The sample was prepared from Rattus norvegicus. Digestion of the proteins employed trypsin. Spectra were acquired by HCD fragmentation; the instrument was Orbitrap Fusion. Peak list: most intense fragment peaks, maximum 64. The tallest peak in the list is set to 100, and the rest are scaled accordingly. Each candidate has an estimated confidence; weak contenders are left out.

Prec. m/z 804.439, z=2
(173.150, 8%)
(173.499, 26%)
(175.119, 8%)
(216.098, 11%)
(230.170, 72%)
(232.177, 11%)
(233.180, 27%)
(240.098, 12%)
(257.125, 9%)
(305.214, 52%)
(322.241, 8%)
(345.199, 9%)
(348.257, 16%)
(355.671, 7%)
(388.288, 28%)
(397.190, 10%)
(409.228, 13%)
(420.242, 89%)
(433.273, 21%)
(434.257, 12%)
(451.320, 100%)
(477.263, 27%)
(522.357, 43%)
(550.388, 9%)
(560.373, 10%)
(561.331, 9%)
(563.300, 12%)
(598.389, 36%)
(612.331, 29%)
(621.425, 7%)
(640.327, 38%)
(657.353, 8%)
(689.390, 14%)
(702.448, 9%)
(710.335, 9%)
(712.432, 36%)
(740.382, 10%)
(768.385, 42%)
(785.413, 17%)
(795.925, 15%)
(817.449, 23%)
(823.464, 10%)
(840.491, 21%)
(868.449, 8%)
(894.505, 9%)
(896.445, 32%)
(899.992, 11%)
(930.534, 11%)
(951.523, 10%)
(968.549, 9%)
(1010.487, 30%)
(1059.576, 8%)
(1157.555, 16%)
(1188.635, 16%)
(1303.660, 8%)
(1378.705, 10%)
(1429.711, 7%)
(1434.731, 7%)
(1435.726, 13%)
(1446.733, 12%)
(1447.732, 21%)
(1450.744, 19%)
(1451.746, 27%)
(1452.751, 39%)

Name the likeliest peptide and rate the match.
* [+304.2071]-DGYQQNFK[+304.2071] (confidence 99%)

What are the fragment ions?
y1 = 451.320, y2 = 598.389, y3 = 712.432, y4 = 840.491, y5 = 968.549, y7 = 1188.635, b1 = 420.242, b2 = 477.263, b3 = 640.327, b4 = 768.385, b5 = 896.445, b6 = 1010.487, b7 = 1157.555, y4-NH3 = 823.464, y5-NH3 = 951.523, a3 = 612.331, a5 = 868.449, prec-NH3++ = 795.925, internal QQ = 257.125, tag ion = 305.214

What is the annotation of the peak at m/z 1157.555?
m/z 1157.555, ion b7, the first 7 residues (DGYQQNF), charge 1+.

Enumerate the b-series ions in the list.
b1, b2, b3, b4, b5, b6 and b7.

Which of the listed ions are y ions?
y1, y2, y3, y4, y5 and y7.